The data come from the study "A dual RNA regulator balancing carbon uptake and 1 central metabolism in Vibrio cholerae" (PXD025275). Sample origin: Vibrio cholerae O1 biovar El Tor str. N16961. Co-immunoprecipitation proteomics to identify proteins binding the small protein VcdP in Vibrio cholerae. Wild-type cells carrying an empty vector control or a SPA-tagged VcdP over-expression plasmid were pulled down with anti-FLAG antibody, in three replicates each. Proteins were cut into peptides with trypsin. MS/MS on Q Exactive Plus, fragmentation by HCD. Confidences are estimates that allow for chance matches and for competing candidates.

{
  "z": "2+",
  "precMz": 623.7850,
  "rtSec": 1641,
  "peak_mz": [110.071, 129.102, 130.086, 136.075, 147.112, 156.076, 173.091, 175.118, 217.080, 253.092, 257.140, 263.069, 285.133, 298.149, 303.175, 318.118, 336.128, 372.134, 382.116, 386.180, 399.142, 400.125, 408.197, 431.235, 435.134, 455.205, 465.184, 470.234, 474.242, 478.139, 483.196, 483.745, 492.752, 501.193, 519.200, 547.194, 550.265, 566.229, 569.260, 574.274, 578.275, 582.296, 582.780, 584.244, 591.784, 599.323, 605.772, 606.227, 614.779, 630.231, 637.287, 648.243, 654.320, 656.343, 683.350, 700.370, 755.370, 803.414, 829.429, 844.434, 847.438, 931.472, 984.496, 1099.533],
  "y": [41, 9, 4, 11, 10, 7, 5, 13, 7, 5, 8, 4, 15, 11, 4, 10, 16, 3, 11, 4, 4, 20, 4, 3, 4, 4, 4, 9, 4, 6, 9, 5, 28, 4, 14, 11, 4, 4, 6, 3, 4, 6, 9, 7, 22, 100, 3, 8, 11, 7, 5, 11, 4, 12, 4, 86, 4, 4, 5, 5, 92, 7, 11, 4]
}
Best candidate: M(+15.99)N(+0.98)HFTPAQQR [99%]
Mods: oxidation on M1 and deamidation on N2 | Chemical formula: C52H79N17O17S | Precursor error: -0.5 ppm | Matched intensity: 74% | Backbone bonds with an ion: 8 of 9 | Protein: Probable queuosine precursor transporter (VC_2706, Q9KNM6) | Protein positions: 1-10 | Organism: Vibrio cholerae | Observed mass: 1245.555 Da | Stretches of unproven order: P6-A7
Assigned peaks: 110.07 (immonium H) | 175.12 (y1) | 253.09 (internal N(+0.98)H) | 257.14 (internal HF-CO) | 263.07 (b2) | 285.13 (internal HF) | 303.18 (y2) | 336.13 (b3-CH4SO) | 372.13 (a3) | 382.12 (b3-H2O) | 386.18 (internal HFT) | 400.13 (b3) | 431.24 (y3) | 483.20 (b4-CH4SO) | 483.75 (y8-H2O 2+) | 492.75 (y8 2+) | 519.20 (a4) | 547.19 (b4) | 550.27 (y9 2+) | 582.30 (y5-NH3) | 584.24 (b5-CH4SO) | 591.78 (prec-CH4SO 2+) | 599.32 (y5) | 614.78 (prec-H2O 2+) | 630.23 (b5-H2O) | 648.24 (b5) | 683.35 (y6-NH3) | 700.37 (y6) | 829.43 (y7-H2O) | 847.44 (y7) | 984.50 (y8)